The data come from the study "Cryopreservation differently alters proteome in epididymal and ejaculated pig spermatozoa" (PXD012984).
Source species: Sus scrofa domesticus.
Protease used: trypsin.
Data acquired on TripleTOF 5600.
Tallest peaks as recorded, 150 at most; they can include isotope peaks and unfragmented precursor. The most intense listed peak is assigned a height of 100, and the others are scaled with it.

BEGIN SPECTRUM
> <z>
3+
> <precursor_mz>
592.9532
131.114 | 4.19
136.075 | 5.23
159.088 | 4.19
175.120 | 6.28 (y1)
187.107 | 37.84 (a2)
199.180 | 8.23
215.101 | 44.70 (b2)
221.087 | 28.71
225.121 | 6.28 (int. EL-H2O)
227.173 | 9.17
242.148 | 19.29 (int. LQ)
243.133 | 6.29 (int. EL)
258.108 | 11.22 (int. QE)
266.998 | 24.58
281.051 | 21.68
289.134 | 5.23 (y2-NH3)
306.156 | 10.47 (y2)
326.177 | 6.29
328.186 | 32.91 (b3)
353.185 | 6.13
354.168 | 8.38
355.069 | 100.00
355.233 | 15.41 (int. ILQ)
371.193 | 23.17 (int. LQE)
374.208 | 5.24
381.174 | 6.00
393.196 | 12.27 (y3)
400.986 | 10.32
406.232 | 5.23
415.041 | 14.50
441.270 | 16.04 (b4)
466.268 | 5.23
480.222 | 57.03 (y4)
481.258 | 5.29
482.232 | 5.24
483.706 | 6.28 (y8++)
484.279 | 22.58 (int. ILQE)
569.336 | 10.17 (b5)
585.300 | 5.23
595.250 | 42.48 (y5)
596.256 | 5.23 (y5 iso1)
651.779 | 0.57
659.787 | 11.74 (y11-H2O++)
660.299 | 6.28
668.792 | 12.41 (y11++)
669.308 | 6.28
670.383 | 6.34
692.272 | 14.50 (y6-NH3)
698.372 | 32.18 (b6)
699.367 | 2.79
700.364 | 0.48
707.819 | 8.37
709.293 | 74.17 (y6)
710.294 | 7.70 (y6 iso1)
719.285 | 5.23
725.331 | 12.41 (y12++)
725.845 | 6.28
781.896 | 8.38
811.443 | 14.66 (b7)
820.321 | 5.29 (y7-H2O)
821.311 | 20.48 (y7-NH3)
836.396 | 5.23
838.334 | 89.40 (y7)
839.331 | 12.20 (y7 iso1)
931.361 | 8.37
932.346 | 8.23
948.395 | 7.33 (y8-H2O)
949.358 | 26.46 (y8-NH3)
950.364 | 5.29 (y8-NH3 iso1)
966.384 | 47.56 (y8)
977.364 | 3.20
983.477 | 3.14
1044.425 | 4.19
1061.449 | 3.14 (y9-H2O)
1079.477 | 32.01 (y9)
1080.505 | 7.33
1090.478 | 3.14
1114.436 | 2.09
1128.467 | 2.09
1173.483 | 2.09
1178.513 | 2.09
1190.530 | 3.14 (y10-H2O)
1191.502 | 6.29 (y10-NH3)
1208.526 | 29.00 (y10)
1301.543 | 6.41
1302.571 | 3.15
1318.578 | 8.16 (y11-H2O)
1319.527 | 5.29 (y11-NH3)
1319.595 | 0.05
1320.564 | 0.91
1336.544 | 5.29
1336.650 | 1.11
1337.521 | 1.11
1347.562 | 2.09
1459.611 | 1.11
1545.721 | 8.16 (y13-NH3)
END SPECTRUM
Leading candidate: DVILQELQENDSSMR (very strong)
Molecular formula: C72H121N21O29S
Calculated monoisotopic mass: 1775.8360 Da
Explained intensity: 68%
Bonds covered: 13 of 14
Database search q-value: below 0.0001
Residues the ladder does not order: D1-V2